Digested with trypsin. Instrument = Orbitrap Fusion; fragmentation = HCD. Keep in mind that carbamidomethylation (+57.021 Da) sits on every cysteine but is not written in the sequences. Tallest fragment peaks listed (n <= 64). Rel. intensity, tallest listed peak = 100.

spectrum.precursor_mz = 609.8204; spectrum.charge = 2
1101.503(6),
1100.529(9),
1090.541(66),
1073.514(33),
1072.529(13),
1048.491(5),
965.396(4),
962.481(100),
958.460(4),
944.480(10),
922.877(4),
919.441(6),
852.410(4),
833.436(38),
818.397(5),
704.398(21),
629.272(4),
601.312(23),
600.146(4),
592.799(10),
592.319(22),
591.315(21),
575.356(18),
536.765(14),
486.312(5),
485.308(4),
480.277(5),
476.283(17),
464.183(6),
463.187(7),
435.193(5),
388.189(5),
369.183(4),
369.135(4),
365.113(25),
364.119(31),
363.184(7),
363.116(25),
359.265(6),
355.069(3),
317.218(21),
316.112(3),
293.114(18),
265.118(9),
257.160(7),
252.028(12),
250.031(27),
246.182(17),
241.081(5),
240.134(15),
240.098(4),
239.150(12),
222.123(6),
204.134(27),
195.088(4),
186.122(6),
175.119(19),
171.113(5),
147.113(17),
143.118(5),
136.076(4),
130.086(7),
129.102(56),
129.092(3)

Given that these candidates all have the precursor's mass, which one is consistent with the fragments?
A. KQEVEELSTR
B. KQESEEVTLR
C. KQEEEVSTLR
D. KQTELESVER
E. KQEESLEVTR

Choose C, KQEEEVSTLR. Per candidate, the matched b and y ions number 6 for A, 5 for B, 8 for C, 4 for D and 6 for E.

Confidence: 0.99
Annotation:
| m/z | ion |
|---|---|
| 175.119 | y1 |
| 476.283 | y4 |
| 575.356 | y5 |
| 704.398 | y6 |
| 833.436 | y7 |
| 962.481 | y8 |
| 1090.541 | y9 |
| 257.160 | b2 |
| 944.480 | y8-18 |
| 1072.529 | y9-18 |
| 1073.514 | y9-17 |
| 536.765 | y9-18(2+) |
| 239.150 | b2-18 |
| 240.134 | b2-17 |
| 601.312 | p-17(2+) |